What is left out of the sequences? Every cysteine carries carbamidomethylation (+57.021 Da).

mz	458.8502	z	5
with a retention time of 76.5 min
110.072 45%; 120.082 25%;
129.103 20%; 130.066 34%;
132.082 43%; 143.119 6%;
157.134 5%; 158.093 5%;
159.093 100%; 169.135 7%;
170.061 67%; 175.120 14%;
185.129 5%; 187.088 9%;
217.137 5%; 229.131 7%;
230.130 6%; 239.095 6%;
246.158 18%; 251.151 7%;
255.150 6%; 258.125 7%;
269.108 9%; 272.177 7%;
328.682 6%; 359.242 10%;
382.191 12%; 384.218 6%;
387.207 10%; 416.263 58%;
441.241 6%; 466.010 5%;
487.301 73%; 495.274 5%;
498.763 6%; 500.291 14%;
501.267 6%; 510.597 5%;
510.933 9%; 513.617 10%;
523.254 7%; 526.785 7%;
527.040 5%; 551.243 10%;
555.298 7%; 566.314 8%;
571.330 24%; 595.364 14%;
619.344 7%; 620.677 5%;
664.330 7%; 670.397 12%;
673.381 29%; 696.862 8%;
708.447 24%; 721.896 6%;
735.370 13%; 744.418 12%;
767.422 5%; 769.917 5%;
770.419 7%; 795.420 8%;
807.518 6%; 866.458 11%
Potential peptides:
* WLMHLAPGFKLDHAWAGIAR, 99%
Modified residues: none | Chemical formula: C109H160N30O23S | Mass error: +6.7 ppm | Stretches of unproven order: W1-M3, H4-A6, P7-F9, L11-D12
Fragment ions:
110.072 45% "H immonium"; 120.082 25% "F immonium";
129.103 20% "?"; 130.066 34% "?";
132.082 43% "?"; 143.119 6% "?";
157.134 5% "int LA-28"; 158.093 5% "y1-17";
159.093 100% "W immonium"; 169.135 7% "?";
170.061 67% "?"; 175.120 14% "y1";
185.129 5% "int LA"; 187.088 9% "?";
217.137 5% "?"; 229.131 7% "y2-17";
230.130 6% "int AW-28"; 239.095 6% "?";
246.158 18% "y2"; 251.151 7% "int HL";
255.150 6% "?"; 258.125 7% "int AW";
269.108 9% "int MH"; 272.177 7% "a2";
328.682 6% "y6-17(2+)"; 359.242 10% "y3";
382.191 12% "int LMH"; 384.218 6% "?";
387.207 10% "?"; 416.263 58% "y4";
441.241 6% "y8(2+)"; 466.010 5% "?";
487.301 73% "y5"; 495.274 5% "int LMHL";
498.763 6% "?"; 500.291 14% "?";
501.267 6% "?"; 510.597 5% "?";
510.933 9% "?"; 513.617 10% "y14(3+)";
523.254 7% "?"; 526.785 7% "?";
527.040 5% "?"; 551.243 10% "?";
555.298 7% "y10(2+)"; 566.314 8% "?";
571.330 24% "?"; 595.364 14% "?";
619.344 7% "y11(2+)"; 620.677 5% "y17(3+)";
664.330 7% "?"; 670.397 12% "?";
673.381 29% "y6"; 696.862 8% "b12-17(2+)";
708.447 24% "?"; 721.896 6% "?";
735.370 13% "?"; 744.418 12% "y7";
767.422 5% "?"; 769.917 5% "y14(2+)";
770.419 7% "y14(2+) iso1"; 795.420 8% "?";
807.518 6% "?"; 866.458 11% "?"

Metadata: In terms of species, the sample is from Homo sapiens. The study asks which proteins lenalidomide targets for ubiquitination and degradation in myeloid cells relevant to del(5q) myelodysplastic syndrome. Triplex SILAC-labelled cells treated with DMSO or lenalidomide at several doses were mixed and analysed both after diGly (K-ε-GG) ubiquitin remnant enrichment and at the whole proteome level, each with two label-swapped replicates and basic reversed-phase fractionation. The sample: extract: whole proteome; method: triplex SILAC (light/medium/heavy), basic reversed-phase fractionation, Q Exactive; silac mix: light DMSO, medium lenalidomide 1 uM, heavy lenalidomide 10 uM; fraction: 15. Proteins were proteolysed with trypsin. Fragmented using HCD.